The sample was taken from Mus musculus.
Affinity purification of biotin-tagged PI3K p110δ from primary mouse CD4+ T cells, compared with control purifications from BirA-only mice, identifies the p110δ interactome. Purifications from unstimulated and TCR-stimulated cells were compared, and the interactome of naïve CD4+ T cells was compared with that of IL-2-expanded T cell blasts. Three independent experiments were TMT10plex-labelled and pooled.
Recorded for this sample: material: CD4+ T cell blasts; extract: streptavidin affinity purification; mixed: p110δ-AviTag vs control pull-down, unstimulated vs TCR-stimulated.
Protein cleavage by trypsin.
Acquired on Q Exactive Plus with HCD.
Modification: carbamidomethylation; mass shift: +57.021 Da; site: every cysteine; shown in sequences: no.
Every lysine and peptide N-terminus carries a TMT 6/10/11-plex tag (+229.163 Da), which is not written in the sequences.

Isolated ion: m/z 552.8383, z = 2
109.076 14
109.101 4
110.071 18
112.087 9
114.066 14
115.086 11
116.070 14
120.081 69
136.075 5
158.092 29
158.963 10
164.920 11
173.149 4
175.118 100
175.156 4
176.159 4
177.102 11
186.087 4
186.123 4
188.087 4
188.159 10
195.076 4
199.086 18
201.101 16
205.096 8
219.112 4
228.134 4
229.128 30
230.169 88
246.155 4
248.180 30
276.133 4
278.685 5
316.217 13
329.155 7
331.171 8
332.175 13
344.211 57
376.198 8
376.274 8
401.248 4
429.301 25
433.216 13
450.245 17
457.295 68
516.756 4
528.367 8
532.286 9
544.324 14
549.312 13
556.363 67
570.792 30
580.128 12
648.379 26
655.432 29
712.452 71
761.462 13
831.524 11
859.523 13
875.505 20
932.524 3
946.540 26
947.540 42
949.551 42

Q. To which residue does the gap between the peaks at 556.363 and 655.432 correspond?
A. It works out to 99.069, which fits valine (V) (residue mass 99.068).

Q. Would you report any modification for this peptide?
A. None.

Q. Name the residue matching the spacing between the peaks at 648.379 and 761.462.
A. The step is 113.083; leucine or isoleucine (L/I) has residue mass 113.084 and matches it.

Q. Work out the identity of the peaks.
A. {"y1": 175.118, "y2": 246.155, "y4": 450.245, "y5": 549.312, "y6": 648.379, "y7": 761.462, "b1": 344.211, "b2": 457.295, "b3": 556.363, "b4": 655.432, "b5": 712.452, "b6": 859.523, "y1-NH3": 158.092, "y2-NH3": 229.128, "y3-NH3": 376.198, "y4-NH3": 433.216, "y5-NH3": 532.286, "a1": 316.217, "a2": 429.301, "a3": 528.367, "a6": 831.524, "parent-NH3++": 544.324, "int. GF-CO": 177.102, "int. GF": 205.096, "int. FA": 219.112, "int. GFA": 276.133, "imm(R-NH3)": 112.087, "imm(F)": 120.081, "intact tag": 230.169}

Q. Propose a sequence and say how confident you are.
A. {"NIVVGFAR": "99%"}

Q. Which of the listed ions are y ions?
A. y1, y2, y4, y5, y6 and y7.

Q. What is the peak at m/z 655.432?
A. At m/z 655.432 the ion is b4, which denotes the first 4 residues (NIVV), charge 1+.

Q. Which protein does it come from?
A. Propionyl-CoA carboxylase beta chain, mitochondrial (Pccb, Q99MN9), residues 341 to 348.